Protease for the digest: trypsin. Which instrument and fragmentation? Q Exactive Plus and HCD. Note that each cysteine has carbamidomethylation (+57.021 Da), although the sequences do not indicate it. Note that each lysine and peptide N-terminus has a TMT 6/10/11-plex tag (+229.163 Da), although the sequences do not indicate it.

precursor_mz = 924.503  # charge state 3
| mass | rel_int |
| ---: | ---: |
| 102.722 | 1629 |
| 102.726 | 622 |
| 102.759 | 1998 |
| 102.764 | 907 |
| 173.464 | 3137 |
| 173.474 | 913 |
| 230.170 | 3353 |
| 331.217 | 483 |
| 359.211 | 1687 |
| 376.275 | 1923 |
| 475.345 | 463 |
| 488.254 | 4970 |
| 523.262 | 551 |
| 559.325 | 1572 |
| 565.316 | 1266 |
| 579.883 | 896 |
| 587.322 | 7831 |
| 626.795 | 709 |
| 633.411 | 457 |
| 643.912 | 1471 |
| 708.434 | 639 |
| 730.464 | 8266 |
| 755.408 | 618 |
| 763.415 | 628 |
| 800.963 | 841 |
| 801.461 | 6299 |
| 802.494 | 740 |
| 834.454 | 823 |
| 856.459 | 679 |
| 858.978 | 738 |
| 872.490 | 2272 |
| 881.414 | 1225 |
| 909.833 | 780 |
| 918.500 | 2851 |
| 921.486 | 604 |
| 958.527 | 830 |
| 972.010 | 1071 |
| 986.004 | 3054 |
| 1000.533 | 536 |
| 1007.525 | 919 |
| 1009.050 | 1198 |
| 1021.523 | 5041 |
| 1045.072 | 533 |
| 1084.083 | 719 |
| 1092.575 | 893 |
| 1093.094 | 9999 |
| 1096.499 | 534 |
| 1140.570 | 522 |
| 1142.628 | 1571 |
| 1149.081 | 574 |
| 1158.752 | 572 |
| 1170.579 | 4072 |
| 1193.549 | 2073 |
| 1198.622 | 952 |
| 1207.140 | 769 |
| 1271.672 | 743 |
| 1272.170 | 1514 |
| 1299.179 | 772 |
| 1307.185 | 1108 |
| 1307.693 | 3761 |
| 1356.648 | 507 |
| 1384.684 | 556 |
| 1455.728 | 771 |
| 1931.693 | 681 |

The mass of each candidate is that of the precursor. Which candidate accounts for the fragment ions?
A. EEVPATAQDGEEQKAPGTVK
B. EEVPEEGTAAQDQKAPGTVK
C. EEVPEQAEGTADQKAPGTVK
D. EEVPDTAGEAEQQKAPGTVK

It's A: EEVPATAQDGEEQKAPGTVK. Counting the matched b and y ions gives 26 for A, 18 for B, 17 for C and 18 for D.

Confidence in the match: 0.99
Peaks accounted for:
y1 376.275
y2 475.345
y4 633.411
y5 730.464
y7 1158.752
y7^2 579.883
y8^2 643.912
y9^2 708.434
y11^2 801.461
y12^2 858.978
y14^2 958.527
y15^2 1009.050
y17^2 1093.094
y18^2 1142.628
y19^2 1207.140
b1 359.211
b2 488.254
b3 587.322
b5 755.408
b6 856.459
b9 1170.579
b11 1356.648
b14^2 986.004
b15^2 1021.523
b18^2 1149.081
b19^2 1198.622
y15-NH3^2 1000.533
y17-H2O^2 1084.083
b18-NH3^2 1140.570
a1 331.217
a3 559.325
p-H2O^3 918.500
tag ion 230.170